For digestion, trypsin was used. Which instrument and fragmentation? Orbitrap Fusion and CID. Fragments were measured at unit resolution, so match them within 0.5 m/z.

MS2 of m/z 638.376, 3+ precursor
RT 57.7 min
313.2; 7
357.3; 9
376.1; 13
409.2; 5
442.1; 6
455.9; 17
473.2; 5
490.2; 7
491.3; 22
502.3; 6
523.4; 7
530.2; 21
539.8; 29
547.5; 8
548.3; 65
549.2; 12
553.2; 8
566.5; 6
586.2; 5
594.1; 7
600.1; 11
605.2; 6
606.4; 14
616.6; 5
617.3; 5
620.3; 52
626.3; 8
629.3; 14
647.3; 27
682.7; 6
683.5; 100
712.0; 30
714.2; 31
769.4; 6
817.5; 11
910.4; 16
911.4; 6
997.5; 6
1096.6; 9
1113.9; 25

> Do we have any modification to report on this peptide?
Yes. Modification list: a TMT 6/10/11-plex tag on the N-terminus, acetylation on K10 and a TMT 6/10/11-plex tag on K14.

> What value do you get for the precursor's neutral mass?
1912.106 Da, the result of (m/z minus 1.00728) times 3.

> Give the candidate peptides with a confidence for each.
[+229.1629]-GGEIQPVSVK[+42.0106]VGDK[+229.1629]
Probability correct: 99%

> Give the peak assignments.
m/z 376.1: y1
m/z 409.2: y5++
m/z 455.9: b7++
m/z 490.2: b8-H2O++
m/z 491.3: y2
m/z 502.3: y7++
m/z 530.2: y3-H2O
m/z 539.8: b9-H2O++
m/z 548.3: y3
m/z 549.2: y3 isotope
m/z 586.2: b4
m/z 600.1: y9++
m/z 629.3: y4-H2O
m/z 647.3: y4
m/z 683.5: b11++
m/z 712.0: b12++
m/z 714.2: b5
m/z 769.4: b13++
m/z 817.5: y5
m/z 910.4: b7
m/z 911.4: b7 isotope
m/z 997.5: b8
m/z 1096.6: b9

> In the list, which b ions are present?
b4, b5, b7, b8, b9, b11, b12 and b13.

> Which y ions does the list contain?
y1, y2, y3, y4, y5, y7 and y9.